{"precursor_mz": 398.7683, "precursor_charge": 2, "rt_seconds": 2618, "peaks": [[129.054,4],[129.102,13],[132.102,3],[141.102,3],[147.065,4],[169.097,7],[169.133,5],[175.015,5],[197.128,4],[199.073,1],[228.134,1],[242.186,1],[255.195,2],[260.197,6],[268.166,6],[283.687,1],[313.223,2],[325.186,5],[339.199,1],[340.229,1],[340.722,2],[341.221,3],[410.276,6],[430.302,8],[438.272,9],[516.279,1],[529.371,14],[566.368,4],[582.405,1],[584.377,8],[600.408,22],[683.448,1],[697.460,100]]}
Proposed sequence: VPAVGLKL
Confidence in the match: 98%
Share of listed intensity explained: 80%; Precursor neutral mass: 795.522 Da; Order taken from the database: G5-L6
Ions assigned: 132.10: y1 +L, 260.20: y2 +K, 430.30: y4 +GL, 529.37: y5 +V, 600.41: y6 +A, 697.46: y7 +P, 197.13: b2 +VP, 268.17: b3 +A, 242.19: y2-18, 340.72: y7-17^2+, 169.13: a2, 141.10: int(PA-28), 169.10: int(PA), 228.13: int(AVG), 325.19: int(PAVG), 341.22: int(AVGL), 438.27: int(PAVGL), 566.37: int(PAVGLK)

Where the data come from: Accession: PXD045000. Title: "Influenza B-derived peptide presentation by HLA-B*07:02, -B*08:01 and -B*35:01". Taxonomy: Homo sapiens. Sample details: strain: C1R.B*07:02; material: B-lymphoblastoid cells; genotype: transfected with HLA-B*07:02; treatment: uninfected; extract: HLA class I peptides immunopurified with W6/32 antibody; fraction: pool 9. The peptides were measured without protease digestion. These spectra were measured on Q Exactive.